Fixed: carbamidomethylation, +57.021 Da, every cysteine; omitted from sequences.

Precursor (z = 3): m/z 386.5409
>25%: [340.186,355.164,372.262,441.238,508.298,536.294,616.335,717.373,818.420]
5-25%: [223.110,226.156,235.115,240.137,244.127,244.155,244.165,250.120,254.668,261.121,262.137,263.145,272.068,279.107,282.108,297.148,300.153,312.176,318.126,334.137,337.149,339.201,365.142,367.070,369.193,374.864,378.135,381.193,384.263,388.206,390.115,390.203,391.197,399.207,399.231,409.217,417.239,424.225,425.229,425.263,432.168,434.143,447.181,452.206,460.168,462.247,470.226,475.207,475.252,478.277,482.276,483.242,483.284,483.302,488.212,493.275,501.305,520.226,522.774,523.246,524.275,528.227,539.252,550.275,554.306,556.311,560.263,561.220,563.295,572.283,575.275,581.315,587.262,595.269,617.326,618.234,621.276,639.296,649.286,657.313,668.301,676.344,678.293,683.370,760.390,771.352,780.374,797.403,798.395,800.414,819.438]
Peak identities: y2-H2O 226.156, y2 244.165, y5-NH3++ 300.153, b3 340.186, y3 372.262, b4 441.238, DEKP internal 470.226, y4-H2O 483.284, y4 501.305, b5-H2O 524.275, y5 616.335, b6-H2O 639.296, b6 657.313, y6 717.373, y7-H2O 800.414, y7 818.420
Proposed peptide: PELTTDEKPK (near certain)
Modifications: none
Chemical formula: C50H84N12O19
Share of listed intensity explained: 25%
Bond coverage: 6 of 9
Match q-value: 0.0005
Precursor neutral mass: 1156.601 Da

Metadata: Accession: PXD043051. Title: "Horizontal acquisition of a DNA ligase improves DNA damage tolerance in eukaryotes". The sample was taken from Adineta vaga. Sample details: material: whole animal soluble protein extract. Enzyme: trypsin. MS instrument: timsTOF Pro.